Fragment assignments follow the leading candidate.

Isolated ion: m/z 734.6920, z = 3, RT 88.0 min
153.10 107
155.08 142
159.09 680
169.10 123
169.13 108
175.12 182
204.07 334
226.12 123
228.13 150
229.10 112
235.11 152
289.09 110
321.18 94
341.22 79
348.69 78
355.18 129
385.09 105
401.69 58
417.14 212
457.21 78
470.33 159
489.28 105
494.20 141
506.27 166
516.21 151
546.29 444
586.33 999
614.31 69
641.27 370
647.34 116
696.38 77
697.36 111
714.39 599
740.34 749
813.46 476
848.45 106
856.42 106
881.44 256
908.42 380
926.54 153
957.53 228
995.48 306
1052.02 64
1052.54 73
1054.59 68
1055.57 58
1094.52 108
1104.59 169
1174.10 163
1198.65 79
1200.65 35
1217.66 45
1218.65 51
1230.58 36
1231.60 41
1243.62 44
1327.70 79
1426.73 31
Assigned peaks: 321.18 [y3], 546.29 [y5], 647.34 [y6], 881.44 [y8], 995.48 [y9], 494.20 [b4], 641.27 [b5], 740.34 [b6], 908.42 [b8], 1094.52 [b9], 355.18 [internal PAW], 159.09 [Imm-W]
Sequence: [Acetyl]-AQHDFVPAWLNFSTPQSSK
Match confidence: very high, 99%
Alternatives: none in contention
Modified residues: acetylation on the N-terminus | Chemical formula: C101H144N26O30 | Calculated mass: 2201.0542 Da | Precursor mass error: +0.0 ppm | Backbone bonds with an ion: 10 of 18 | Taxon: Mus musculus | Order not fixed by the main ion series: A1-D4, P7-A8, F12-S13, P15-Q16, S17-K19

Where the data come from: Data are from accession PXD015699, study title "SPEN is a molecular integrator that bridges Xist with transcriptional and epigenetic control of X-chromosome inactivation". The analysed material came from Mus musculus. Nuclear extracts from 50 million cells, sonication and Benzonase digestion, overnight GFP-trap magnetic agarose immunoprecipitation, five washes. Recorded for this sample: material: nuclear extract; extract: GFP-trap immunoprecipitate. The digesting enzyme was trypsin. The measurements used Q Exactive HF-X as the mass spectrometer and HCD for fragmentation.